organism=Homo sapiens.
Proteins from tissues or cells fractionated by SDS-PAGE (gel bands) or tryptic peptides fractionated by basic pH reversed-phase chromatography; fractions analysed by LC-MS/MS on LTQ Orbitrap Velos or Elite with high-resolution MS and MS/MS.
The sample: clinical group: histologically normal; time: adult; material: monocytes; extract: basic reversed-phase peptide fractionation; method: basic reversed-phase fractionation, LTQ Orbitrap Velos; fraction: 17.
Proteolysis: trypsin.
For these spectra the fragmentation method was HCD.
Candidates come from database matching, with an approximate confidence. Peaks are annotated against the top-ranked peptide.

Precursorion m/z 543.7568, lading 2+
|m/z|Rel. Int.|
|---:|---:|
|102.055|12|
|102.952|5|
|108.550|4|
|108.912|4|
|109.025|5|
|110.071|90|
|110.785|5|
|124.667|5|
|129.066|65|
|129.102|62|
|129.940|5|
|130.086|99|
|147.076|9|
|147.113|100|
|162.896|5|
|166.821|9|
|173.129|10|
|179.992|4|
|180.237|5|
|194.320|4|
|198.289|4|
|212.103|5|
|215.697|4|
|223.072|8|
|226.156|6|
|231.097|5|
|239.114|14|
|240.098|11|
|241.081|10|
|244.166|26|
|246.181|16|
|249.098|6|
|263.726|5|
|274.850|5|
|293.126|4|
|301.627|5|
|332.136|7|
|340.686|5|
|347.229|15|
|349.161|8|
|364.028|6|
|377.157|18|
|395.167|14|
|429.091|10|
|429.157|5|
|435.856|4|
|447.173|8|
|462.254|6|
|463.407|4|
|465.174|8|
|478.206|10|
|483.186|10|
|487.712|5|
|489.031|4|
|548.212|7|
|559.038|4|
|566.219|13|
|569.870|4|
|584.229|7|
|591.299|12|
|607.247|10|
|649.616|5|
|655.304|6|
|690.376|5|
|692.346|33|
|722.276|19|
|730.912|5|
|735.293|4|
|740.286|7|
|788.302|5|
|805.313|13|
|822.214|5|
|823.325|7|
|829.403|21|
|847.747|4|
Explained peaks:
- 102.055: a1
- 110.071: imm H
- 129.102: y1-H2O
- 130.086: y1-NH3
- 147.113: y1
- 231.097: int TE
- 239.114: int HT
- 240.098: b2-H2O
- 241.081: b2-NH3
- 246.181: y2
- 347.229: y3
- 377.157: b3-H2O
- 395.167: b3
- 447.173: int TEDT
- 462.254: y4
- 478.206: b4-H2O
- 483.186: int HTED
- 591.299: y5
- 607.247: b5-H2O
- 692.346: y6
- 722.276: b6-H2O
- 740.286: b6
- 823.325: b7-H2O
- 829.403: y7
ID: EQHTEDTVK [99%]
Theoretical neutral mass: 1085.4989 Da; Intensity explained: 62%; Source protein: Leucine-rich repeat flightless-interacting protein 1 (LRRFIP1, Q32MZ4); Taxon: Homo sapiens; Observed mass: 1085.499 Da